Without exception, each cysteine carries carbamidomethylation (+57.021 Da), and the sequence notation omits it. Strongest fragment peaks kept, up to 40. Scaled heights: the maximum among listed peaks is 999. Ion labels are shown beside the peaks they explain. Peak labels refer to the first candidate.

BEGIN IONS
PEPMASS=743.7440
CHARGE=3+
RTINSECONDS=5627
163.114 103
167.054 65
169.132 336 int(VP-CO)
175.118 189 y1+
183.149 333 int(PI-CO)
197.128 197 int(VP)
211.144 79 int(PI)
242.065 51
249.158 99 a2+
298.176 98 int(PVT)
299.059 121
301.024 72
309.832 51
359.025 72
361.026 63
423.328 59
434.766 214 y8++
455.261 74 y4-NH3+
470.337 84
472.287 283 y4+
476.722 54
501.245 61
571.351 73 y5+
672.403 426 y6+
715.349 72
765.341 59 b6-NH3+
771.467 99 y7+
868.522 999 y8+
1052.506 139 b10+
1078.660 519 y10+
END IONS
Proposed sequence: LYEQTFAAGAVPIPVTVPSIR, probable, 90%
PTMs: none
Molecular formula: C104H165N25O29
Precursor error: -4.6 ppm
Share of listed intensity explained: 82%
Backbone bonds with an ion: 8 of 20
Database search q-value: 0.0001
Protein match: SGNH hydrolase-type esterase domain-containing protein (NITMOv2_1692, A0A0K2GBX5)
Location: 99-119
Species: Nitrospira moscoviensis
Neutral mass: 2228.210 Da
Order taken from the database: L1-A10, P12-I13, P18-I20

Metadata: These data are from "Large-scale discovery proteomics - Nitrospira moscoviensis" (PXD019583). The sample is from Nitrospira moscoviensis. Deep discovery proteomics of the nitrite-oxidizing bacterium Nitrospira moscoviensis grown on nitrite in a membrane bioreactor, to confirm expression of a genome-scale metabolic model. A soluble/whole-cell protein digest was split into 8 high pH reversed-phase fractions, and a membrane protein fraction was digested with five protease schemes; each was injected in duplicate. Conditions of this sample: run type: fraction series; strain: M-1; genome: NZ_CP011801.1; material: cells; medium: NOB mineral salts medium with nitrite; setting: membrane bioreactor, steady state; extract: soluble protein fraction, high pH reversed-phase fractionated; fraction: high pH fraction 7. The digest was prepared with trypsin. Which instrument? Q Exactive.